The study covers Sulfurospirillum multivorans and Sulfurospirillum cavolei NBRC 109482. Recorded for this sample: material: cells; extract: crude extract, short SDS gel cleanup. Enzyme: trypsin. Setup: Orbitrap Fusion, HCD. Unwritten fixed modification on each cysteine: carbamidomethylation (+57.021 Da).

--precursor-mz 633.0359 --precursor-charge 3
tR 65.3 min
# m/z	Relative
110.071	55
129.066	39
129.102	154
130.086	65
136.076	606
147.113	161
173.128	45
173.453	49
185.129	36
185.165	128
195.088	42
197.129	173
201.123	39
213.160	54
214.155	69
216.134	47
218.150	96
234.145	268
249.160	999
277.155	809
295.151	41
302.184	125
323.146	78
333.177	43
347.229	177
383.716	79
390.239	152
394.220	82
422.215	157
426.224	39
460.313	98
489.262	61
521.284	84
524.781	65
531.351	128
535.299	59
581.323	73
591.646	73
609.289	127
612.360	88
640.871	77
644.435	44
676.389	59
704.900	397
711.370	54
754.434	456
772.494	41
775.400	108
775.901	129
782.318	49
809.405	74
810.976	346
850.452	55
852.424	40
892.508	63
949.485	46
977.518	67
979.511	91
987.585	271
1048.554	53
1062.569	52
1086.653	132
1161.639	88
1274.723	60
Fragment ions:
* 249.160 = a2
* 277.155 = b2
* 136.076 = imm Y
* 754.434 = y15^2+
* 704.900 = y14^2+
* 810.976 = y16^2+
* 987.585 = y9
* 234.145 = y2
* 347.229 = y3
* 147.113 = y1
* 129.102 = y1-H2O
* 390.239 = b3
* 1086.653 = y10
* 185.165 = IV-CO internal
* 531.351 = y5
* 460.313 = y4
* 612.360 = y11^2+
* 323.146 = GAGH internal
* 640.871 = y12^2+
* 130.086 = y1-NH3
* 892.508 = y17^2+
* 676.389 = y13^2+
* 110.071 = imm H
* 213.160 = IV internal
* 216.134 = y2-H2O
* 173.128 = LS-CO internal
* 644.435 = y6
* 195.088 = GH internal
* 772.494 = y7
* 201.123 = LS internal
* 129.066 = GA internal
* 185.129 = IA internal
Best match: LYIVGAGHVSQQIALLSK 0.99
PTMs: none
Formula: C87H145N23O24
Monoisotopic mass: 1896.0833 Da
Precursor error: +1.4 ppm
Explained intensity: 71%
Backbone bonds with an ion: 16 of 17
Observed mass: 1896.086 Da
Order taken from the database: S10-Q11